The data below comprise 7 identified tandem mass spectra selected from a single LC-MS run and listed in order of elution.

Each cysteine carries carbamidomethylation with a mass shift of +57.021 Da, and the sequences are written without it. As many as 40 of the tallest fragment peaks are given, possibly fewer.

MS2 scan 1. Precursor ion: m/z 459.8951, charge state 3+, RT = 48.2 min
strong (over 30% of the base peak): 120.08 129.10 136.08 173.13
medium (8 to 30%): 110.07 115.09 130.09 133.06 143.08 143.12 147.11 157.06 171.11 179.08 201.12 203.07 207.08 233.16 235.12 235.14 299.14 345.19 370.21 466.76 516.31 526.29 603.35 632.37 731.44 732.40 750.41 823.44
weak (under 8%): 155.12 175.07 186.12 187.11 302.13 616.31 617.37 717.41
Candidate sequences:
  SDVYYFSPSGKK (0.99)
Precursor error: +1.6 ppm
Matched intensity: 50%
Assignments: 147.11 y1, 516.31 y5, 603.35 y6, 750.41 y7, 203.07 b2, 302.13 b3, 129.10 y1-H2O, 130.09 y1-NH3, 732.40 y7-H2O, 175.07 a2, 186.12 int GK, 370.21 int PSGK, 120.08 imm. F, 136.08 imm. Y

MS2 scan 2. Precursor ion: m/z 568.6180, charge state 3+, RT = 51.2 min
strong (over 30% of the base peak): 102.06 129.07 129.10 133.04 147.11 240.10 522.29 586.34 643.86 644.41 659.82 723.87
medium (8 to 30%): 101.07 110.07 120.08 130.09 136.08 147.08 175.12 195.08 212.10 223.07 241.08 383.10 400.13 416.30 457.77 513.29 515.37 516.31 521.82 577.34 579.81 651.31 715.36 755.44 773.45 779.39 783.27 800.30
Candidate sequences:
  EQCDERIEEVIRK (0.99)
Precursor error: +0.8 ppm
Matched intensity: 62%
Protein: Golgi membrane protein 1 (Golm1, Q91XA2)
Assignments: 147.11 y1, 416.30 y3, 515.37 y4, 644.41 y5, 773.45 y6, 521.82 y8++, 586.34 y9++, 643.86 y10++, 723.87 y11++, 129.10 y1-H2O, 130.09 y1-NH3, 755.44 y6-H2O, 577.34 y9-H2O++, 715.36 y11-NH3++, 779.39 y12-NH3++, 240.10 b2-H2O, 241.08 b2-NH3, 400.13 b3-H2O, 800.30 b6-H2O, 102.06 a1, 101.07 imm. Q, 133.04 imm. C(cam)

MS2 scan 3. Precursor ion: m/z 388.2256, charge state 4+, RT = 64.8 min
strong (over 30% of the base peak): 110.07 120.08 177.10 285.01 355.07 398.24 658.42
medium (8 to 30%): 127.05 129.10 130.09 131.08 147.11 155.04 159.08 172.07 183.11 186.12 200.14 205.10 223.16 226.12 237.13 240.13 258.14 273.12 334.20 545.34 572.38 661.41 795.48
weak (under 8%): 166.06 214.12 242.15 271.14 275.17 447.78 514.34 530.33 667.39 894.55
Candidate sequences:
  TGNLGNVVHIERLK (0.99)
Precursor error: -0.2 ppm
Matched intensity: 37%
Protein: Ribosomal protein eL22-like 1 (Rpl22l1, Q9D7S7)
Assignments: 147.11 y1, 545.34 y4, 658.42 y5, 795.48 y6, 398.24 y6++, 894.55 y7, 447.78 y7++, 159.08 b2, 273.12 b3, 129.10 y1-H2O, 130.09 y1-NH3, 200.14 y3-NH3++, 131.08 a2, 271.14 int GNV, 110.07 imm. H

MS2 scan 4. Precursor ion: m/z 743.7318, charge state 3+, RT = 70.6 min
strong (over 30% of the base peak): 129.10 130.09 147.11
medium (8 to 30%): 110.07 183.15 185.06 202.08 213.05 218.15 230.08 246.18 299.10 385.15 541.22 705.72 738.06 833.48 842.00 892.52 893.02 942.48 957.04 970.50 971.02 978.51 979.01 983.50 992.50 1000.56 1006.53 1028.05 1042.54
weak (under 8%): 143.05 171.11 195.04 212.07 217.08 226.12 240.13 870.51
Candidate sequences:
  DNSETPLTRSASVRLPASTVK (0.90)
Precursor error: -1.1 ppm
Matched intensity: 63%
Protein: Ladinin-1 (Lad1, P57016)
Assignments: 147.11 y1, 246.18 y2, 842.00 y16++, 892.52 y17++, 957.04 y18++, 1000.56 y19++, 230.08 b2, 992.50 b19++, 129.10 y1-H2O, 130.09 y1-NH3, 833.48 y16-NH3++, 212.07 b2-H2O, 213.05 b2-NH3, 299.10 b3-H2O, 983.50 b19-H2O++, 202.08 a2, 738.06 p-NH3+++, 217.08 int SE, 893.02 y17++ iso1

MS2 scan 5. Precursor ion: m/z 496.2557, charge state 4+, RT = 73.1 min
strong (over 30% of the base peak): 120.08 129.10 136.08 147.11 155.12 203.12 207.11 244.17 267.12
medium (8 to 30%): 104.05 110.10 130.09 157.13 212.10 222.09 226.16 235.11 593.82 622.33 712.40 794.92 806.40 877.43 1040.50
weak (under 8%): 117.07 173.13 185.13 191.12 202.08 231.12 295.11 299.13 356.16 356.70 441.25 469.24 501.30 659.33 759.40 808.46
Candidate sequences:
  VMYAFCRVKDPNSGLPK (0.90)
Precursor error: +1.2 ppm
Matched intensity: 71%
Protein: Drebrin-like protein (Dbnl, Q62418)
Assignments: 147.11 y1, 244.17 y2, 501.30 y5, 712.40 y7, 356.70 y7++, 759.40 y13++, 794.92 y14++, 231.12 b2, 129.10 y1-H2O, 130.09 y1-NH3, 226.16 y2-H2O, 203.12 a2, 202.08 int NS, 207.11 int YA-CO, 212.10 int PN, 235.11 int YA, 267.12 int MY-CO, 295.11 int MY, 299.13 int PNS, 356.16 int PNSG, 469.24 int PNSGL, 104.05 imm. M, 120.08 imm. F, 136.08 imm. Y

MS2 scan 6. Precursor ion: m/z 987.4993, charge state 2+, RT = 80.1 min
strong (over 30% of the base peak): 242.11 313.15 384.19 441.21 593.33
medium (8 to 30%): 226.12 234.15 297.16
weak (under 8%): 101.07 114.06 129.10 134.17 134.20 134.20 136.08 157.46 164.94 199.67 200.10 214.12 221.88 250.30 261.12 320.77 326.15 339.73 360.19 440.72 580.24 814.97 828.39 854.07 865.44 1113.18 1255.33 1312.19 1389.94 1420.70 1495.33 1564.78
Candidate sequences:
  [+42.0106]-AQAAGLPQASTASGQPYVSK (0.90)
Precursor error: -0.7 ppm
Matched intensity: 86%
Protein: Ras-related protein Rab-17 (Rab17, P35292)
Assignments: 234.15 y2, 593.33 y5, 865.44 y8, 1420.70 y14, 114.06 b1, 242.11 b2, 313.15 b3, 384.19 b4, 441.21 b5, 129.10 y1-H2O, 214.12 a2, 200.10 int QA, 226.12 int PQ, 261.12 int PY, 297.16 int PQA, 360.19 int PYV, 101.07 imm. Q, 136.08 imm. Y

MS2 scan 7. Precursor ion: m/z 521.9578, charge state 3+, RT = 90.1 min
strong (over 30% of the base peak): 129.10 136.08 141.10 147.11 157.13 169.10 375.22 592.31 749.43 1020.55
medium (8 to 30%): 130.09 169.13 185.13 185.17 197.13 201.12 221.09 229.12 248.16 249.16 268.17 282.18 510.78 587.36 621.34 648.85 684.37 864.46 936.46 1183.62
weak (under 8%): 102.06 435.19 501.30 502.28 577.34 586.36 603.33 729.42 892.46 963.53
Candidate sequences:
  VPAIYGVDTRMLTK (0.99)
Precursor error: +1.6 ppm
Matched intensity: 83%
Protein: Carbamoyl-phosphate synthase [ammonia], mitochondrial (Cps1, Q8C196)
Assignments: 147.11 y1, 248.16 y2, 749.43 y6, 375.22 y6++, 864.46 y7, 963.53 y8, 1020.55 y9, 510.78 y9++, 1183.62 y10, 592.31 y10++, 648.85 y11++, 684.37 y12++, 197.13 b2, 268.17 b3, 129.10 y1-H2O, 130.09 y1-NH3, 169.13 a2, 141.10 int PA-CO, 157.13 int AI-CO, 169.10 int PA, 185.13 int AI, 221.09 int YG, 282.18 int PAI, 435.19 int YGVD, 502.28 int TRML, 136.08 imm. Y

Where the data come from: The sample comes from Mus musculus. Epithelial cells were lysed in boiling SDS buffer, digested with LysC by FASP and fractionated by SAX into pH fractions. Mucus samples were prepared by FASP with guanidinium chloride. Analysis was by nanoLC-MS/MS on a Q Exactive. The sample: fraction: SAX fraction pH 11. Fragmented using HCD.